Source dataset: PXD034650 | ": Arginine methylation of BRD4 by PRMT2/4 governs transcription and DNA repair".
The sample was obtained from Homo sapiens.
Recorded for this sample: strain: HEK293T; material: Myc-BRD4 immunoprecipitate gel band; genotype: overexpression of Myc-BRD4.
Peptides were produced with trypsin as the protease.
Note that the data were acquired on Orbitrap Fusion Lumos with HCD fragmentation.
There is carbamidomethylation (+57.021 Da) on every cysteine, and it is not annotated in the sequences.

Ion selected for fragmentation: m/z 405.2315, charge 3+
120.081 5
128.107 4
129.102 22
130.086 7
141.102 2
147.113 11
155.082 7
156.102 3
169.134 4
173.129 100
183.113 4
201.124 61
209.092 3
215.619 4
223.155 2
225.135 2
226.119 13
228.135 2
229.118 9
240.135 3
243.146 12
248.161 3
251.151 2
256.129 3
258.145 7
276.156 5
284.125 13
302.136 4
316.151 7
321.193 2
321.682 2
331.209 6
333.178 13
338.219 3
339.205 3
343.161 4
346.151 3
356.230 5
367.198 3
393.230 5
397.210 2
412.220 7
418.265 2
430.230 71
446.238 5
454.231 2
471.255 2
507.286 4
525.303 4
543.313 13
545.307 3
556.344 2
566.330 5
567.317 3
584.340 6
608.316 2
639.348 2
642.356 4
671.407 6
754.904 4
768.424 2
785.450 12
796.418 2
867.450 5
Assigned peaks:
mz,ion
147.113,y_1 +K
276.156,y_2 +E
333.178,y_3 +G
430.230,y_4 +P
215.619,y_4^2+
543.313,y_5 +L
671.407,y_6 +K
785.450,y_7 +N
393.230,y_7^2+
507.286,y_9^2+ +DI
201.124,b_2 +SL
316.151,b_3 +D
129.102,y_1-H2O
130.086,y_1-NH3
258.145,y_2-H2O
412.220,y_4-H2O
525.303,y_5-H2O
768.424,y_7-NH3
183.113,b_2-H2O
173.129,a_2
155.082,internal PG
228.135,internal IN
229.118,internal LD
243.146,internal NK
284.125,internal PGE
343.161,internal DIN
356.230,internal INK
397.210,internal LPGE
471.255,internal DINK
Assignment: SLDINKLPGEK - 99%
Molecular formula: C53H92N14O18
Intensity explained: 78%
Measured neutral mass: 1212.673 Da
Specificity: one end was not made by the enzyme
Stretches of unproven order: S1-L2